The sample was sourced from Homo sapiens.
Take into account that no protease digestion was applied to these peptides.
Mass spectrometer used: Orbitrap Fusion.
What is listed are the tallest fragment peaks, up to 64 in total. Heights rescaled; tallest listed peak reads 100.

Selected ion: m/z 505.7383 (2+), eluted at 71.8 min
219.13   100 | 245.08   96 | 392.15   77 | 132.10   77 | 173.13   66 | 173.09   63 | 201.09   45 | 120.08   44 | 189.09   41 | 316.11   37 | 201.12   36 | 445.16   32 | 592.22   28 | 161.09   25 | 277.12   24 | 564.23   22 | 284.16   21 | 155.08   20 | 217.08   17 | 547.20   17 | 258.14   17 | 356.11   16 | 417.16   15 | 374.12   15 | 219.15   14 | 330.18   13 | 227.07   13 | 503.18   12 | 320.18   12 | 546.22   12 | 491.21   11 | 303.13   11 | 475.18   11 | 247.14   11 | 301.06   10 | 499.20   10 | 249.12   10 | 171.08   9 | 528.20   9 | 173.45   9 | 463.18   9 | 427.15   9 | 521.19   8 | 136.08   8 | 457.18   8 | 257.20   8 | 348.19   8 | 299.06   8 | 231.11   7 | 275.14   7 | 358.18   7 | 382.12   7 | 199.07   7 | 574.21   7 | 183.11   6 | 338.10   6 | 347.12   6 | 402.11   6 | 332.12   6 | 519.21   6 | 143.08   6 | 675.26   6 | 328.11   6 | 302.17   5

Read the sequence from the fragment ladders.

The precursor sits at m/z 505.7383 with charge 2+, so the neutral mass is 1009.462 Da.

y ions: C-terminus first, starting mass water plus a proton (19.018):
y1 132.10: +113.08 = L/I
y2 219.13: +87.03 = S
y3 320.18: +101.05 = T
Remainder from the last y ion to MH+: 690.29 = a stretch of undetermined residues

Series: b; read from: N-terminus; start: a proton (1.007):
b2 201.09: +200.08 = tentatively A + E, order unknown
b3 316.11: +115.02 = D
b4 445.16: +129.05 = E
b5 592.22: +147.06 = F

Given the precursor mass, the b ion at 592.22 and the y ion at 320.18 break bonds that are 99.08 apart: V

Reading, N- to C-terminus: (200.08 Da)DEFVTSL (unresolved stretches are given as masses). L is written for L/I.

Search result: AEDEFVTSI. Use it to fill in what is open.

200.08 = AE (calculated 200.080)
The peptide's calculated mass is 1009.460 Da.

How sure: 99%
Fragment matches: immonium F at 120.08, y1 at 132.10, a2 at 173.09, b2 at 201.09, y2-H2O at 201.12, y2 at 219.13, y3-H2O at 302.17, b3 at 316.11, y3 at 320.18, internal FVT-H2O at 330.18, internal FVT at 348.19, internal DEF at 392.15, a4 at 417.16, b4-H2O at 427.15, b4 at 445.16, internal DEFV at 491.21, internal EDEF at 521.19, a5 at 564.23, b5-H2O at 574.21, b5 at 592.22